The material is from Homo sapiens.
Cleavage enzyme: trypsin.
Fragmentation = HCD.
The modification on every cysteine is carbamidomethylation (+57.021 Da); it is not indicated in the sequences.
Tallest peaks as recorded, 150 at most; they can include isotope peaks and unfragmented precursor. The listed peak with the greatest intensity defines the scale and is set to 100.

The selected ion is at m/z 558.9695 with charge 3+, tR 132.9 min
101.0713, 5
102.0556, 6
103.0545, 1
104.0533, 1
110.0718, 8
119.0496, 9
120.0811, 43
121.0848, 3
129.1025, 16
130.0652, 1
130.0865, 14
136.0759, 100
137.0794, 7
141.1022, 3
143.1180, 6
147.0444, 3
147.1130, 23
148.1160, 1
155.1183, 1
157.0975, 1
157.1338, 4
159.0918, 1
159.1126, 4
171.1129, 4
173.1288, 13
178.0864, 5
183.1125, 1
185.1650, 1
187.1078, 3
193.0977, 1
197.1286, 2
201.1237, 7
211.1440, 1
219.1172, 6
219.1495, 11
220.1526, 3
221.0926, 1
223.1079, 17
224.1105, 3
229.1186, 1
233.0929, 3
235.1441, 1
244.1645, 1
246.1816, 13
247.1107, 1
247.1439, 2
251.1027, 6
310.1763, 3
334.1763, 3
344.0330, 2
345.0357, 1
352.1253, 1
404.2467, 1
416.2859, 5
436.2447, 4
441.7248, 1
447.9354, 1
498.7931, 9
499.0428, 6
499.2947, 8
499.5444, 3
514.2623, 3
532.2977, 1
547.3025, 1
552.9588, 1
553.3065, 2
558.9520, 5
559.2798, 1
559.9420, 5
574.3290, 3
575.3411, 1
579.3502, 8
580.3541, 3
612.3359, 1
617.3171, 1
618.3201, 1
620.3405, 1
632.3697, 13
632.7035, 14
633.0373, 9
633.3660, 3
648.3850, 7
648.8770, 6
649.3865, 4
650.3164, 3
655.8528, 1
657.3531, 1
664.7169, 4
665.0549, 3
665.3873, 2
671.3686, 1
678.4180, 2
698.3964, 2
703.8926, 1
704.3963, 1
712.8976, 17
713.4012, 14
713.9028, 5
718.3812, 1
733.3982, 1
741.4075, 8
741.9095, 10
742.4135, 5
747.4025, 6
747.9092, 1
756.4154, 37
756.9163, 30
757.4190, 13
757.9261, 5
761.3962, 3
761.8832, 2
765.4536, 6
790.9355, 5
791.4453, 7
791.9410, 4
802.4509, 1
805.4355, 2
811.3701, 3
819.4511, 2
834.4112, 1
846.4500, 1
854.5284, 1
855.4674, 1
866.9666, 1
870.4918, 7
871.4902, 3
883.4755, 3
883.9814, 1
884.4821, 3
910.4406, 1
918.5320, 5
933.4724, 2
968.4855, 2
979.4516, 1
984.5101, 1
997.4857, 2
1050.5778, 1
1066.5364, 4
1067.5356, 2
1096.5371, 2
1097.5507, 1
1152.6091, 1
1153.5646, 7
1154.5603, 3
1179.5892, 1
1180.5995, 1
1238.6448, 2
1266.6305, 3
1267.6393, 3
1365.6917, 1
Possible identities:
* YSEFRAGVSVYGIVK: high, 99%
Modified residues: none
Formula: C78H119N19O22
Error: +5.3 ppm
Intensity explained: 55%
Cleavages seen: 9 of 14
From protein: Carboxymethylenebutenolidase homolog (CMBL, Q96DG6)
Protein positions: 145-159
Organism: Homo sapiens
Observed mass: 1673.887 Da
Order not shown by the fragments: E3-G7, G12-I13
Peak annotations: y1 = 147.1130, y2 = 246.1816, y4 = 416.2859, y5 = 579.3502, y6 = 678.4180, y7 = 765.4536, y13++ = 712.8976, y14++ = 756.4154, b2 = 251.1027, b7 = 811.3701, b8 = 910.4406, b10 = 1096.5371, y1-H2O = 129.1025, y1-NH3 = 130.0865, y13-H2O++ = 703.8926, y14-H2O++ = 747.4025, b2-H2O = 233.0929, a2 = 223.1079, precursor-H2O+++ = 552.9588, GI-CO internal = 143.1180, GV internal = 157.0975, VS-CO internal = 159.1126, GI internal = 171.1129, VS internal = 187.1078, YG-CO internal = 193.0977, YG internal = 221.0926, YGI internal = 334.1763, E immonium = 102.0556, F immonium = 120.0811, Y immonium = 136.0759, F immonium isotope = 121.0848, Y immonium isotope = 137.0794, y1 isotope = 148.1160, a2 isotope = 224.1105, y5 isotope = 580.3541, y13-H2O++ isotope = 704.3963, y13++ isotope = 713.4012, y13++ 2nd isotope = 713.9028, y14-H2O++ isotope = 747.9092, y14++ isotope = 756.9163, y14++ 2nd isotope = 757.4190, y14++ 3rd isotope = 757.9261